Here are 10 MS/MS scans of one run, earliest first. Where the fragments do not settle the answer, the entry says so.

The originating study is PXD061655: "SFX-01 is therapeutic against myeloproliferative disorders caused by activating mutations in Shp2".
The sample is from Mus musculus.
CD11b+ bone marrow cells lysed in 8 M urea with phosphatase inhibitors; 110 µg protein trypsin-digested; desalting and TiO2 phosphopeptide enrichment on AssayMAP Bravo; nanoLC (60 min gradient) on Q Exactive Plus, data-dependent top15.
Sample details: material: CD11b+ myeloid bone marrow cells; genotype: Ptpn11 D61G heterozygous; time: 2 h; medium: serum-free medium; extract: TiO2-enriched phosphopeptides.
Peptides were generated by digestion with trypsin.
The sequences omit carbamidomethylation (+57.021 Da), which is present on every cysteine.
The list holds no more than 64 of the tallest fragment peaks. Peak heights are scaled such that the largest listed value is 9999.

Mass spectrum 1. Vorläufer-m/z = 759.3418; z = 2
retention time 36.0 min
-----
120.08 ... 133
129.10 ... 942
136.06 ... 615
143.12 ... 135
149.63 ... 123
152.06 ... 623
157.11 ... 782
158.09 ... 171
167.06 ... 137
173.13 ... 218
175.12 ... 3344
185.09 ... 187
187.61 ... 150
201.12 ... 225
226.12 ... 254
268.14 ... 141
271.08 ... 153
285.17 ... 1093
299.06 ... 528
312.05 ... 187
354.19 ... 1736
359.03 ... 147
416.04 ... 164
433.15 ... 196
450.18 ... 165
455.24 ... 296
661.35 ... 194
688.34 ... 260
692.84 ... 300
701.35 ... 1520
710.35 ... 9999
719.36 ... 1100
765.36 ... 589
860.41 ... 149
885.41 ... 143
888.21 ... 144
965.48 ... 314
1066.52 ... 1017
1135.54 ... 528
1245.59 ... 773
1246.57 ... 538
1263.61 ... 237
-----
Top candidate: RQS[Phospho]TSLTLTCDR
Reliability: very high
Alternatives: none
Precursor neutral mass: 1516.669 Da
Peak annotations: 710.35 -> precursor-98(2+), 175.12 -> y1, 354.19 -> b3-98, 285.17 -> b2, 1066.52 -> y9, 157.11 -> y1-18, 1245.59 -> b11-98, 765.36 -> y6, 1135.54 -> y10-98, 965.48 -> y8, 455.24 -> b4-98, 1263.61 -> y11-98, 201.12 -> int SL, 173.13 -> int SL-28, 433.15 -> y3-17, 158.09 -> y1-17, 450.18 -> y3, 268.14 -> b2-17

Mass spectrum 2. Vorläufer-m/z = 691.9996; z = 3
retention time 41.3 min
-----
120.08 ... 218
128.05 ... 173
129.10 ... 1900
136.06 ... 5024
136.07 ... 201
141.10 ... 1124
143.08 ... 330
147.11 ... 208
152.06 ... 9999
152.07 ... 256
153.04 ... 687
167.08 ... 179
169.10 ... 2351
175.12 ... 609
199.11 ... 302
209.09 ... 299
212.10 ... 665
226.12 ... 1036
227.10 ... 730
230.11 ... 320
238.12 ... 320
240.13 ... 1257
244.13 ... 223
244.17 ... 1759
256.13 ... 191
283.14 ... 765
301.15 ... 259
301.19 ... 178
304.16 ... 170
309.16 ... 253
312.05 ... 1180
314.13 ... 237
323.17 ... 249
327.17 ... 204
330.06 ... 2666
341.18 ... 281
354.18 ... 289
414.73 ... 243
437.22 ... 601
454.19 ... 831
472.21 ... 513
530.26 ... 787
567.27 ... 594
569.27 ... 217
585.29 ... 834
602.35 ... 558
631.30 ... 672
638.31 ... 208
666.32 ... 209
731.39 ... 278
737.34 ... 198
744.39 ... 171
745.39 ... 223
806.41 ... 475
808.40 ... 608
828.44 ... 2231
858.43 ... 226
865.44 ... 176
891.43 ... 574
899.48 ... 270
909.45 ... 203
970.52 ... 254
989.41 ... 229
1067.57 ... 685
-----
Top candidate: AASAAGAS[Phospho]PAATPAAPESGTIPK
Reliability: high
Alternatives: AASAAGASPAAT[Phospho]PAAPESGTIPK [very low]
The fragments leave the site open.
Precursor neutral mass: 2072.977 Da
Peak annotations, assuming the first: 828.44 -> y8, 129.10 -> y1-18, 244.17 -> y2, 240.13 -> int PAA, 226.12 -> int AAT-18, 585.29 -> int PESGTI, 283.14 -> b4-18, 1067.57 -> y11, 212.10 -> b3-18, 808.40 -> b11-98, 602.35 -> y6, 472.21 -> int PESGT, 143.08 -> b2, 230.11 -> b3, 354.18 -> b5-18, 341.18 -> int PAAT, 731.39 -> y7, 899.48 -> y9, 301.15 -> b4, 970.52 -> y10, 414.73 -> y8(2+), 314.13 -> int PES, 989.41 -> b12-18, 244.13 -> int AAT, 569.27 -> b8-98, 666.32 -> b9-98, 147.11 -> y1, 909.45 -> b12-98

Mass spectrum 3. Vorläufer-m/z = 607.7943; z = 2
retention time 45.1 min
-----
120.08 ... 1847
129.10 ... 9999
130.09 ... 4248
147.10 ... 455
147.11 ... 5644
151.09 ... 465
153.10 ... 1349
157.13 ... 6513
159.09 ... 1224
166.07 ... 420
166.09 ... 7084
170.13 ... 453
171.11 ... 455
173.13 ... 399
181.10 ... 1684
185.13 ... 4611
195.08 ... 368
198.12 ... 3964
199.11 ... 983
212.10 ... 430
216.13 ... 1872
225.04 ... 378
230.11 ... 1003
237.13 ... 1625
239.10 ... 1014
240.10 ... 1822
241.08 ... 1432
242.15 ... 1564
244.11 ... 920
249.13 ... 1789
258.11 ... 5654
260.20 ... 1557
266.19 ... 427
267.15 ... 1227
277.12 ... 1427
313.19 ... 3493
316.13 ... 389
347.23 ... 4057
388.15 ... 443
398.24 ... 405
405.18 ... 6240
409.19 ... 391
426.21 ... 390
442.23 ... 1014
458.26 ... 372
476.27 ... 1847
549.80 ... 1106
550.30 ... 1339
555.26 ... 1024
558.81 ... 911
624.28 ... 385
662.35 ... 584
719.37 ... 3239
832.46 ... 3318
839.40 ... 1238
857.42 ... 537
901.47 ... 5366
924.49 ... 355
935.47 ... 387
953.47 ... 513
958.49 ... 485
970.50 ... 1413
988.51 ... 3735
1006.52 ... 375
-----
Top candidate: KSS[Phospho]LGWESLK
Reliability: very high
Alternatives: none
Precursor neutral mass: 1213.574 Da
Peak annotations: 129.10 -> y1-18, 147.11 -> y1, 901.47 -> y8-98, 130.09 -> y1-17, 347.23 -> y3, 198.12 -> b2-18, 988.51 -> y9-98, 832.46 -> y7, 719.37 -> y6, 216.13 -> b2, 476.27 -> y4, 260.20 -> y2, 970.50 -> b9-98, 159.09 -> imm(W), 199.11 -> b2-17, 558.81 -> precursor-98(2+), 662.35 -> y5, 857.42 -> b8-98, 398.24 -> b4-98, 458.26 -> y4-18

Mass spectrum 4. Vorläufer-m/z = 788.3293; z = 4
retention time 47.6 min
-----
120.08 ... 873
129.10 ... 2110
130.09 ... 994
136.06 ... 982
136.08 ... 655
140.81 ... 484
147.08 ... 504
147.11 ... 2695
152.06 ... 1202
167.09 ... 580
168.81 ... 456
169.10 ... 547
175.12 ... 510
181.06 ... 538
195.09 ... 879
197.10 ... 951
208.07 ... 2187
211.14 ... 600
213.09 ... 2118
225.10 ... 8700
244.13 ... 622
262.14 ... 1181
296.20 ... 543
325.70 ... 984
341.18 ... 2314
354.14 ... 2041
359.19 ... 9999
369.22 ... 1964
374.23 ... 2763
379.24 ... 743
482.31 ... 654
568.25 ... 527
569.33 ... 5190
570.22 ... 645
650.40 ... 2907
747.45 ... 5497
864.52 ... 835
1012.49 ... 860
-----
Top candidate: SHETDGGS[Phospho]AHGDEEDDGPHFEPVVPLPDK
Reliability: moderate
Alternatives: SHET[Phospho]DGGSAHGDEEDDGPHFEPVVPLPDK [very low]
The fragments leave the site open.
Precursor neutral mass: 3149.288 Da
Peak annotations, assuming the first: 359.19 -> y3, 225.10 -> b2, 569.33 -> y5, 650.40 -> y6-18, 147.11 -> y1, 341.18 -> y3-18, 213.09 -> int PD, 129.10 -> y1-18, 354.14 -> b3, 262.14 -> y2, 130.09 -> y1-17, 325.70 -> y6-18(2+), 197.10 -> a2, 195.09 -> int HG, 120.08 -> imm(F), 864.52 -> y8, 570.22 -> b5, 244.13 -> y2-18, 211.14 -> int PL, 167.09 -> int HG-28, 296.20 -> int PVV

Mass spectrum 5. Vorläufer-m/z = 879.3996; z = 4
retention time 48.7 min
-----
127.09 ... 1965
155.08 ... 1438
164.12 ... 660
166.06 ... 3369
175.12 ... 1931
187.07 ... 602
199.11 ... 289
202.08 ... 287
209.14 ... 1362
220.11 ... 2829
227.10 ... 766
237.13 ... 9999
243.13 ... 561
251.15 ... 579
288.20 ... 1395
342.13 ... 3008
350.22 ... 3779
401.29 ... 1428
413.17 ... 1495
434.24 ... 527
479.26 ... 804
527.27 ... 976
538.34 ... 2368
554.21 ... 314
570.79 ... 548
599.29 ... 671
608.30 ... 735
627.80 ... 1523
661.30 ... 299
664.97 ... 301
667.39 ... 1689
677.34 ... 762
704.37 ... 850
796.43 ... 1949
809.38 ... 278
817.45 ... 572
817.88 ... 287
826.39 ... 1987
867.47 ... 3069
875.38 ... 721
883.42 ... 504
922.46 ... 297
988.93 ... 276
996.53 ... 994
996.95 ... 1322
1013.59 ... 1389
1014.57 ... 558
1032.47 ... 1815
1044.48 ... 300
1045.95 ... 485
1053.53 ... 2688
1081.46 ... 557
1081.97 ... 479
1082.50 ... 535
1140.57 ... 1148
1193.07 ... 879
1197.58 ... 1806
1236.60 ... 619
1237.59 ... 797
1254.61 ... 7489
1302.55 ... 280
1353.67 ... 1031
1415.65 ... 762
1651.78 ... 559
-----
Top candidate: VHLEESNLS[Phospho]YREPDPEDAVGGSGEAEEHLIR
Reliability: very high
Alternatives: none
Precursor neutral mass: 3513.569 Da
Peak annotations: 237.13 -> b2, 1254.61 -> y12, 350.22 -> b3, 867.47 -> y7, 342.13 -> int EPD, 1053.53 -> y9, 538.34 -> y4, 826.39 -> b14-98(2+), 796.43 -> y6, 175.12 -> y1, 1032.47 -> b18-98(2+), 1197.58 -> y11, 667.39 -> y5, 627.80 -> y12(2+), 413.17 -> int PEDA, 401.29 -> y3, 288.20 -> y2, 209.14 -> a2, 996.95 -> b17-98(2+), 1140.57 -> y10, 1353.67 -> y13, 527.27 -> y9(2+), 479.26 -> b4, 1237.59 -> y12-18 M+1, 227.10 -> int EP, 677.34 -> y13(2+), 608.30 -> b5, 875.38 -> b14(2+), 599.29 -> y11(2+), 1236.60 -> y12-18, 187.07 -> int DA, 251.15 -> int HL, 243.13 -> int LE, 1651.78 -> b14-98, 1081.46 -> b18(2+), 570.79 -> y10(2+), 434.24 -> y7(2+), 883.42 -> y17(2+), 554.21 -> int PDPED, 922.46 -> b8, 199.11 -> int EP-28, 202.08 -> int SN, 809.38 -> b7

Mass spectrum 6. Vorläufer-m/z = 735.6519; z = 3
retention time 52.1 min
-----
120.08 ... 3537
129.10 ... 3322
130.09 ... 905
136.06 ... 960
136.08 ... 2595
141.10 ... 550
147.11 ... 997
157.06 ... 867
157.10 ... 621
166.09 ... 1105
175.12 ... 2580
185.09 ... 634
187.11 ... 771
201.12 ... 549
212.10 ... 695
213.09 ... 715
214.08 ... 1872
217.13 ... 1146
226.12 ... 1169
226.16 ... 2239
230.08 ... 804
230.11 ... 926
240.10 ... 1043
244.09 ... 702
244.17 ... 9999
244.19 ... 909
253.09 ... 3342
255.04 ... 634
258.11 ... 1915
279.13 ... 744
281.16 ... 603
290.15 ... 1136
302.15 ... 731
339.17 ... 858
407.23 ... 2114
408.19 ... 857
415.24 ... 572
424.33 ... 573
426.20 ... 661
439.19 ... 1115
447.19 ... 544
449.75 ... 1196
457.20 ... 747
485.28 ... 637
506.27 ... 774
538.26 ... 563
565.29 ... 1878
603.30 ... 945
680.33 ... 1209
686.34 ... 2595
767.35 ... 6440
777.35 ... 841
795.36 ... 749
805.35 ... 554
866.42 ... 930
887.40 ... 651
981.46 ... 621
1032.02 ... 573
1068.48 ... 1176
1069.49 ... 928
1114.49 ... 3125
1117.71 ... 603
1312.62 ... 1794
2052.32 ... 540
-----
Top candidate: SS[Phospho]TVSVHDPFSDVSDSAYPK
Reliability: moderate
Alternatives: S[Phospho]STVSVHDPFSDVSDSAYPK [very low]; SSTVS[Phospho]VHDPFSDVSDSAYPK [very low]
The fragments leave the site open.
Precursor neutral mass: 2203.934 Da
Peak annotations, assuming the first: 244.17 -> y2, 767.35 -> y7, 120.08 -> imm(F), 253.09 -> int HD, 129.10 -> y1-18, 136.08 -> imm(Y), 226.16 -> y2-18, 407.23 -> y3, 258.11 -> b3-98, 565.29 -> y5, 1312.62 -> y12, 680.33 -> y6, 1068.48 -> y10, 439.19 -> int SVHD, 147.11 -> y1, 866.42 -> y8, 130.09 -> y1-17, 157.06 -> b2-98, 187.11 -> int VS, 795.36 -> b8-98, 213.09 -> int DP, 185.09 -> int DP-28, 255.04 -> b2, 981.46 -> y9, 201.12 -> int TV, 447.19 -> int DPFS

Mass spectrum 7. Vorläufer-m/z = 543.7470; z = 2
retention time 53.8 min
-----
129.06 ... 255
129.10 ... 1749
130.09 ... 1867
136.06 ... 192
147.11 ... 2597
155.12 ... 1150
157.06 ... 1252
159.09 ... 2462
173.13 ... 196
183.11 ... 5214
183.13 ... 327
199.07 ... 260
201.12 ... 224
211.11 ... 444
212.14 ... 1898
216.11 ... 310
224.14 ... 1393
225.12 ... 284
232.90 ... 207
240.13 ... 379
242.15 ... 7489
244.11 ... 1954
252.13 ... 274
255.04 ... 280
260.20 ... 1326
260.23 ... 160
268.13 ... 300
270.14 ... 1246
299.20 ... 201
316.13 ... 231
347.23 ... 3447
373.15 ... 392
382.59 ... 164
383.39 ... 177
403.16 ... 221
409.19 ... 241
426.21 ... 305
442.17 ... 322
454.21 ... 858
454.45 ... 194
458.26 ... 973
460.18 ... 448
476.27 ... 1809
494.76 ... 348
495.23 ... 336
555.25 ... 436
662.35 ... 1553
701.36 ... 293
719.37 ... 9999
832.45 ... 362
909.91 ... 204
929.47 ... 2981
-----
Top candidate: SS[Phospho]LGWESLK
Reliability: moderate
Alternatives: S[Phospho]SLGWESLK [very low]
The fragments leave the site open.
Precursor neutral mass: 1085.479 Da
Peak annotations, assuming the first: 719.37 -> y6, 183.11 -> int SL-18, 347.23 -> y3, 147.11 -> y1, 159.09 -> imm(W), 244.11 -> int GW, 130.09 -> y1-17, 476.27 -> y4, 129.10 -> y1-18, 662.35 -> y5, 260.20 -> y2, 157.06 -> b2-98, 270.14 -> b3-98, 458.26 -> y4-18, 460.18 -> int GWES, 373.15 -> int GWE, 832.45 -> y7, 494.76 -> precursor-98(2+), 216.11 -> int GW-28, 701.36 -> y6-18, 255.04 -> b2, 316.13 -> int WE, 201.12 -> int SL, 403.16 -> int WES, 173.13 -> int SL-28

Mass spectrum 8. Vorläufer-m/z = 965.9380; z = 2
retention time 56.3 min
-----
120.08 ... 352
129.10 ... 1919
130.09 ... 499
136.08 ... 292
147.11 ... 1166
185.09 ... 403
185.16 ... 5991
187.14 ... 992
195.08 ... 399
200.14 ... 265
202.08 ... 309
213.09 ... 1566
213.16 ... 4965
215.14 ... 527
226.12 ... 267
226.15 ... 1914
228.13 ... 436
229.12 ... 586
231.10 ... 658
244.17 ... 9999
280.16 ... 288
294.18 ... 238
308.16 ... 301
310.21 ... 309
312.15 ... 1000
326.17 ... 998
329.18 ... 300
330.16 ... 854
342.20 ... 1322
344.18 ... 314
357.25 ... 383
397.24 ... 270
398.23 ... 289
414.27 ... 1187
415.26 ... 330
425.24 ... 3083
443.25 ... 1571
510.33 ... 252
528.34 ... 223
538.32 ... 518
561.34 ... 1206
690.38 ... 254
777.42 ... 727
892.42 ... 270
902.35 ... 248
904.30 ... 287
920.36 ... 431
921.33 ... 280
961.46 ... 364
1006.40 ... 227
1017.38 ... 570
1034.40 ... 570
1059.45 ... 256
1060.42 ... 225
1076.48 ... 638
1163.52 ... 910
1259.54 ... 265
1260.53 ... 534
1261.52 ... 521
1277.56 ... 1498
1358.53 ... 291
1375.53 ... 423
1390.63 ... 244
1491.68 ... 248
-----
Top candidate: IVETINSDS[Phospho]DSEFGIPK
Reliability: high
Alternatives: none
Precursor neutral mass: 1929.861 Da
Peak annotations: 244.17 -> y2, 185.16 -> a2, 213.16 -> b2, 425.24 -> b4-18, 129.10 -> y1-18, 226.15 -> y2-18, 443.25 -> b4, 213.09 -> int ET-18, 1277.56 -> y12-98, 342.20 -> b3, 561.34 -> y5, 414.27 -> y4, 147.11 -> y1, 312.15 -> int VET-18, 326.17 -> int ETI-18, 187.14 -> int TI-28, 1163.52 -> y11-98, 330.16 -> int VET, 777.42 -> y7, 231.10 -> int ET, 1076.48 -> y10-98, 229.12 -> int VE, 215.14 -> int TI, 538.32 -> b5-18, 130.09 -> y1-17, 228.13 -> int IN, 1375.53 -> y12, 357.25 -> y3, 961.46 -> y9-98, 120.08 -> imm(F), 344.18 -> int ETI, 202.08 -> int NS, 329.18 -> int TIN, 1358.53 -> y12-17, 397.24 -> y4-17, 200.14 -> int IN-28, 1059.45 -> y9, 690.38 -> y6, 1491.68 -> y14-98

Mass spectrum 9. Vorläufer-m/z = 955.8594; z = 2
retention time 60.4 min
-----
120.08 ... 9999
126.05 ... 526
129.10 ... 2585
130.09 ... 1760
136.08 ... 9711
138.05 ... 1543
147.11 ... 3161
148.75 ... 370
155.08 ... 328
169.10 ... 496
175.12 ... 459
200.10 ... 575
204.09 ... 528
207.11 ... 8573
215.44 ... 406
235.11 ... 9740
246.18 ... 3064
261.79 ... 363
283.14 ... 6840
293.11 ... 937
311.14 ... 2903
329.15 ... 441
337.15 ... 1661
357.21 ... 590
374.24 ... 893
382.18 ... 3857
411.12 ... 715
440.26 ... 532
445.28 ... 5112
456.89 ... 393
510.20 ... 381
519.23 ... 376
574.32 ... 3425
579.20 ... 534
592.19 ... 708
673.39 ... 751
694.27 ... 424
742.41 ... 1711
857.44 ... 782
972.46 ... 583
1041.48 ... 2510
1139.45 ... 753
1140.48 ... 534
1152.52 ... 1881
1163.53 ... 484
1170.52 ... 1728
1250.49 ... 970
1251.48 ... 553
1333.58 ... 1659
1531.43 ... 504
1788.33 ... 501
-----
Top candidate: AYFYES[Phospho]DDS[Phospho]VEAQVK
Reliability: high
Alternatives: none
Precursor neutral mass: 1909.704 Da
Peak annotations: 120.08 -> imm(F), 235.11 -> b2, 136.08 -> imm(Y), 207.11 -> a2, 283.14 -> int YF-28, 445.28 -> y4, 382.18 -> b3, 574.32 -> y5, 147.11 -> y1, 246.18 -> y2, 311.14 -> int YF, 129.10 -> y1-18, 130.09 -> y1-17, 742.41 -> y7-98, 293.11 -> int YE, 374.24 -> y3, 857.44 -> y8-98, 1139.45 -> y10-98, 673.39 -> y6, 357.21 -> y3-17, 972.46 -> y9-98, 200.10 -> int AQ, 329.15 -> int EAQ

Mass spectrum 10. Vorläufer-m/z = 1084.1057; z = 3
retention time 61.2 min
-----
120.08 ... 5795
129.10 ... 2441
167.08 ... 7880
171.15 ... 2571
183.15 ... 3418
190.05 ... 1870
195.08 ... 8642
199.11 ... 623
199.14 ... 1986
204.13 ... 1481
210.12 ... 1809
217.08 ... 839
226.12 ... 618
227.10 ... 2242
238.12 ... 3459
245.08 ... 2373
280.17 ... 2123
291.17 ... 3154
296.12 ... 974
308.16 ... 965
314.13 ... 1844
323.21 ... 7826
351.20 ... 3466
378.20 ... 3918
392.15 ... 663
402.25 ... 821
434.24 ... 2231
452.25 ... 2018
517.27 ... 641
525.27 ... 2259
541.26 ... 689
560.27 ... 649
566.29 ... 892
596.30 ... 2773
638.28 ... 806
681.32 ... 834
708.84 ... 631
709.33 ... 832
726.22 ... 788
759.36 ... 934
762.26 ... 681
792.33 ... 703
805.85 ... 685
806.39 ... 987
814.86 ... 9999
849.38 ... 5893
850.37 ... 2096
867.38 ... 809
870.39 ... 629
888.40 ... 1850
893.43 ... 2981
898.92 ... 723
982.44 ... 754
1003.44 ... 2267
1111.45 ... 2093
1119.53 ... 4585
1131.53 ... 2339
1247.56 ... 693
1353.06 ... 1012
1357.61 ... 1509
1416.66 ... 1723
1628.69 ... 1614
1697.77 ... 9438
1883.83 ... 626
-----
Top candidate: AS[Phospho]PITNDGEDEFVPS[Phospho]DGLDKDEYAFSSGK
Reliability: high
Alternatives: none
Precursor neutral mass: 3249.295 Da
Peak annotations: 1697.77 -> y16-98, 849.38 -> y16-98(2+), 120.08 -> imm(F), 378.20 -> y4, 351.20 -> b4-98, 238.12 -> b3-98, 291.17 -> y3, 596.30 -> y6, 129.10 -> y1-18, 245.08 -> int ED, 1131.53 -> y10, 1003.44 -> y9, 525.27 -> y5, 1111.45 -> b11-98, 452.25 -> b5-98, 888.40 -> y8, 1416.66 -> y13, 204.13 -> y2, 759.36 -> y7, 566.29 -> b6-98, 217.08 -> int ED-28, 681.32 -> b7-98, 867.38 -> b9-98, 898.92 -> y17-98(2+), 541.26 -> int PITND, 392.15 -> int DEF, 708.84 -> y13(2+), 870.39 -> y8-18